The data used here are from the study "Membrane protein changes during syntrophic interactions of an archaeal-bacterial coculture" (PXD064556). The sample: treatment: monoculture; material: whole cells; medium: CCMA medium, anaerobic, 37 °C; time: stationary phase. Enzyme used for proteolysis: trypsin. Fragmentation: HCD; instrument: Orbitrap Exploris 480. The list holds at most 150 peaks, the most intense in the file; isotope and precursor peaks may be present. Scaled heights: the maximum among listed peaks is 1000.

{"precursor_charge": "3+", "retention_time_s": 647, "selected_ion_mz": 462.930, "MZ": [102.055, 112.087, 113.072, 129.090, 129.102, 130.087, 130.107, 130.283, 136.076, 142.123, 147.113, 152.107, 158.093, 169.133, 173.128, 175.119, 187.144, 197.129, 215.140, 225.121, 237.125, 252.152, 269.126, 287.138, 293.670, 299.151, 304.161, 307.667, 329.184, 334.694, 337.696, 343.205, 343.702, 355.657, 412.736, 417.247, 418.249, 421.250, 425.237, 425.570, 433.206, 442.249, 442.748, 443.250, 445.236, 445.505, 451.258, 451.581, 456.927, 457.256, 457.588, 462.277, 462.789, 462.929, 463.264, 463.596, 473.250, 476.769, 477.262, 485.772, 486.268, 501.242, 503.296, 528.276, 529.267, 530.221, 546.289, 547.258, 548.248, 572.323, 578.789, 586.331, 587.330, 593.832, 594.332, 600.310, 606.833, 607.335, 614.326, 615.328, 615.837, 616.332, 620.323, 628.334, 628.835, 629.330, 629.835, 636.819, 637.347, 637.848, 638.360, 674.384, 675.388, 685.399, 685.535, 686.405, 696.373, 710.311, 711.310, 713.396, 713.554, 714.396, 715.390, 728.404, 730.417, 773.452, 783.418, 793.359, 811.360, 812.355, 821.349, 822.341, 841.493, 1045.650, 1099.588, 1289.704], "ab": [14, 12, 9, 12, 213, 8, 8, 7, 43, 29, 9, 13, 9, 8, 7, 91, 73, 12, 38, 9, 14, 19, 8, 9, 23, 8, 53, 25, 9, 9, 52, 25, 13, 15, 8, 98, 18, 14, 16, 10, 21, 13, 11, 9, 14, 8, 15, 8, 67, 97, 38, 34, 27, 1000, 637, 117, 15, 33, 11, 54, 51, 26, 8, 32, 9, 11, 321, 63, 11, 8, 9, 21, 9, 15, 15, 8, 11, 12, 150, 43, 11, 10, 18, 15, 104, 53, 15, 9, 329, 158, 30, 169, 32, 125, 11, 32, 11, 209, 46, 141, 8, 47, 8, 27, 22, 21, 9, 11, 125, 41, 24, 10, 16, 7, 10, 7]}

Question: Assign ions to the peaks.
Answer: [(175.119, "y1 +R"), (304.161, "y2 +E"), (417.247, "y3 +I"), (546.289, "y4 +E"), (674.384, "y5 +K"), (337.696, "y5++"), (773.452, "y6 +V"), (451.258, "y7++ +Q"), (593.832, "y9++ +RE"), (637.347, "y10++ +S"), (425.237, "y10+++"), (486.268, "b4"), (614.326, "b5 +Q"), (307.667, "b5++"), (713.396, "b6 +V"), (841.493, "b7 +K"), (421.250, "b7++"), (485.772, "b8++ +E"), (606.833, "b10++ +IE"), (158.093, "y1-NH3"), (287.138, "y2-NH3"), (528.276, "y4-H2O"), (529.267, "y4-NH3"), (329.184, "y5-NH3++"), (442.249, "y7-H2O++"), (628.835, "y10-NH3++"), (299.151, "b5-NH3++"), (696.373, "b6-NH3"), (412.736, "b7-NH3++"), (476.769, "b8-H2O++"), (477.262, "b8-NH3++"), (173.128, "a2"), (586.331, "a5"), (685.399, "a6"), (456.927, "p-H2O+++"), (457.256, "p-NH3+++"), (462.929, "p+++"), (501.242, "int. SREQ"), (102.055, "immonium E"), (112.087, "immonium R-NH3"), (418.249, "y3 M+1"), (425.570, "y10+++ M+1"), (442.748, "y7-H2O++ M+1"), (443.250, "y7-H2O++ M+2"), (457.588, "p-NH3+++ M+1"), (463.264, "p+++ M+1"), (463.596, "p+++ M+2"), (587.330, "a5 M+1"), (594.332, "y9++ M+1"), (607.335, "b10++ M+1"), (615.328, "b5 M+1"), (616.332, "b5 M+2"), (629.330, "y10-NH3++ M+1"), (629.835, "y10-NH3++ M+2"), (637.848, "y10++ M+1"), (675.388, "y5 M+1"), (686.405, "a6 M+1"), (714.396, "b6 M+1")]

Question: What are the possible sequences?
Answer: ISREQVKEIER, secure